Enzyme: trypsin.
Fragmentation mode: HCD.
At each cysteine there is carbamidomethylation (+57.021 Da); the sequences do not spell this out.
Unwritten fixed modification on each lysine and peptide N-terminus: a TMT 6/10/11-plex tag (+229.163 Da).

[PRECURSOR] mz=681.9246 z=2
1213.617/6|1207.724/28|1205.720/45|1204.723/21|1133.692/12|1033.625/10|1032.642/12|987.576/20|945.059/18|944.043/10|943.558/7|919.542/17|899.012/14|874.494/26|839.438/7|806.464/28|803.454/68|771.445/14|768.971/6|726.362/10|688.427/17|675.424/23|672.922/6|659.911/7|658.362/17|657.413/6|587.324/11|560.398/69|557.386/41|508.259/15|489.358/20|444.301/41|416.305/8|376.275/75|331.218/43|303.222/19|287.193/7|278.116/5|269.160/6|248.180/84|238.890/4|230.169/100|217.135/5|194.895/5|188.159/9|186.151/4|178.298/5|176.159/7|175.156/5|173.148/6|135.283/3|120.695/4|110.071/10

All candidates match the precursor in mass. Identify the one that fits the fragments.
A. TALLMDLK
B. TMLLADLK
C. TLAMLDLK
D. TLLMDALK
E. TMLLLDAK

Option D, TLLMDALK. b and y ions matched in the spectrum: 6 for A, 8 for B, 8 for C, 14 for D and 6 for E.

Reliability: 99%
Labelled peaks: 376.28 y1 +K | 489.36 y2 +L | 560.40 y3 +A | 675.42 y4 +D | 806.46 y5 +M | 919.54 y6 +L | 1032.64 y7 +L | 331.22 b1 +T | 444.30 b2 +L | 557.39 b3 +L | 688.43 b4 +M | 803.45 b5 +D | 874.49 b6 +A | 987.58 b7 +L | 657.41 y4-H2O | 303.22 a1 | 416.31 a2 | 672.92 p-H2O++ | 230.17 tag ion